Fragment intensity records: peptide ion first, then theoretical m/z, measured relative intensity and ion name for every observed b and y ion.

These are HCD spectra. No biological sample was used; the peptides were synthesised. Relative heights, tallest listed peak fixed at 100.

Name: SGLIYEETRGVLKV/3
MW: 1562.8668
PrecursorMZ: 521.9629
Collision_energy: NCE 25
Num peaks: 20
118.086 1 y1
145.061 4 b2
246.181 3 y2
258.145 29 b3
336.232 1 y6++
359.265 1 y3
371.229 7 b4
386.756 2 y7++
451.277 2 y8++
515.355 1 y5
515.798 12 y9++
534.292 1 b5
597.330 100 y10++
653.872 68 y11++
710.414 10 y12++
738.925 6 y13++
772.504 1 y7
792.377 1 b7
901.547 1 y8
1030.589 1 y9

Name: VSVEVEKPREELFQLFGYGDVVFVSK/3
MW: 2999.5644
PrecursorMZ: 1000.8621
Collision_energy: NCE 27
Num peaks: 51
147.113 8 y1
187.108 14 b2
234.145 45 y2
286.176 9 b3
333.213 21 y3
415.219 52 b4
480.282 37 y4
514.287 23 b5
577.314 3 b10++
579.350 15 y5
609.314 5 y11++
641.836 7 b11++
643.330 16 b6
678.419 14 y6
698.378 10 b12++
729.885 2 y13++
771.425 8 b7
771.912 17 b13++
793.445 8 y7
835.941 60 b14++
850.467 43 y8
892.483 79 b15++
966.017 52 b16++
994.528 21 b17++
1013.530 37 y9
1070.552 100 y10
1076.060 14 b18++
1104.570 3 b19++
1115.581 51 y19++
1153.621 3 b10
1162.084 34 b20++
1179.628 30 y20++
1211.618 27 b21++
1217.620 77 y11
1244.150 42 y21++
1261.152 28 b22++
1282.664 4 b11
1293.684 30 y22++
1330.704 30 y12
1334.687 19 b23++
1358.205 25 y23++
1384.221 11 b24++
1395.748 6 b12
1407.739 13 y24++
1427.737 5 b25++
1451.255 3 y25++
1458.763 6 y13
1542.816 8 b13
1605.831 4 y14
1670.875 3 b14
1783.959 2 b15

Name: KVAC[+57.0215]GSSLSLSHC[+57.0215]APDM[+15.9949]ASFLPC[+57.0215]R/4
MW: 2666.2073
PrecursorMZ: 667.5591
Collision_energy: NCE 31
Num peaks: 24
175.119 21 y1
216.605 11 y3++
228.171 4 b2
273.147 4 y4++
299.208 4 b3
335.150 6 y2
432.202 100 y3
545.286 42 y4
603.292 3 b6
690.324 8 b7
692.355 69 y5
694.326 17 b13++
729.845 57 b14++
778.371 4 b15++
779.387 46 y6
803.408 7 b8
835.885 63 b16++
850.424 19 y7
890.440 5 b9
909.403 16 b17++
944.921 8 b18++
988.437 8 b19++
1090.556 4 b11
1458.683 3 b14

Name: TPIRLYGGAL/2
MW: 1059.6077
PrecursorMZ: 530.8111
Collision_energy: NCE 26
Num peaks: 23
132.102 100 y1
199.108 14 b2
203.139 41 y2
260.160 7 y3
291.192 1 b5++
312.192 5 b3
317.182 16 y4
372.724 2 b6++
401.235 5 b7++
429.745 31 b8++
431.761 1 y8++
465.264 53 b9++
468.293 10 b4
480.287 57 y9++
581.377 12 b5
593.329 3 y6
744.440 26 b6
749.430 12 y7
801.462 13 b7
858.483 43 b8
862.515 18 y8
929.520 70 b9
959.567 8 y9

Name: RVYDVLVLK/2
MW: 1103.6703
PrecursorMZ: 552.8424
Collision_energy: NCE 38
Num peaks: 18
147.113 51 y1
256.177 1 b2
260.197 35 y2
267.637 1 b4++
317.171 1 b5++
359.265 6 y3
373.713 1 b6++
419.240 2 b3
423.248 1 b7++
472.349 1 y4
534.267 71 b4
571.418 2 y5
633.336 80 b5
686.445 1 y6
746.420 100 b6
845.488 46 b7
849.508 1 y7
958.572 6 b8

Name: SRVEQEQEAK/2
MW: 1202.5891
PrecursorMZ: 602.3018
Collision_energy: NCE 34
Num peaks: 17
147.113 51 y1
218.150 75 y2
244.140 13 b2
343.209 4 b3
347.193 11 y3
365.180 24 b6++
429.209 6 b7++
472.251 27 b4
475.251 11 y4
493.731 11 b8++
600.310 29 b5
729.353 59 b6
732.352 3 y6
857.411 48 b7
960.463 13 y8
986.454 100 b8
1057.491 44 b9

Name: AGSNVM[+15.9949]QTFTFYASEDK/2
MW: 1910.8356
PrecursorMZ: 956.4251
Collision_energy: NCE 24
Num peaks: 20
129.066 5 b2
147.113 6 y1
262.140 18 y2
330.141 17 b4
391.182 13 y3
429.209 42 b5
478.214 49 y4
549.251 46 y5
576.245 40 b6
712.315 54 y6
742.324 22 y12++
805.351 17 b8
848.880 21 y14++
859.383 25 y7
960.431 47 y8
1107.499 64 y9
1208.547 47 y10
1336.606 65 y11
1483.641 100 y12
1582.709 12 y13

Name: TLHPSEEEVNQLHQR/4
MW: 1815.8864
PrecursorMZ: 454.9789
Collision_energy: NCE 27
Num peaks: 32
175.119 18 y1
215.139 8 b2
220.622 9 y3++
268.645 4 b5++
277.164 8 y4++
298.835 4 y7+++
303.178 36 y2
333.166 15 b6++
341.193 11 y5++
352.198 68 b3
397.688 11 b7++
398.215 100 y6++
440.236 87 y3
447.749 100 y7++
449.251 2 b4
462.209 7 b8++
489.239 29 y12+++
512.270 65 y8++
534.925 19 y13+++
536.283 25 b5
553.320 45 y4
572.620 5 y14+++
576.791 33 y9++
641.313 7 y10++
665.325 52 b6
681.379 21 y5
684.829 12 y11++
733.355 54 y12++
794.368 33 b7
795.422 35 y6
894.490 5 y7
923.411 22 b8

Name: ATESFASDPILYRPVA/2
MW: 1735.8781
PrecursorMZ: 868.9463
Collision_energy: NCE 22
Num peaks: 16
286.176 41 y3
442.277 64 y4
605.341 45 y5
607.272 21 b6
694.304 18 b7
718.425 43 y6
726.362 16 b13++
809.331 47 b8
824.422 35 b15++
928.561 100 y8
1019.468 13 b10
1043.588 43 y9
1130.620 61 y10
1132.552 19 b11
1295.615 12 b12
1451.717 21 b13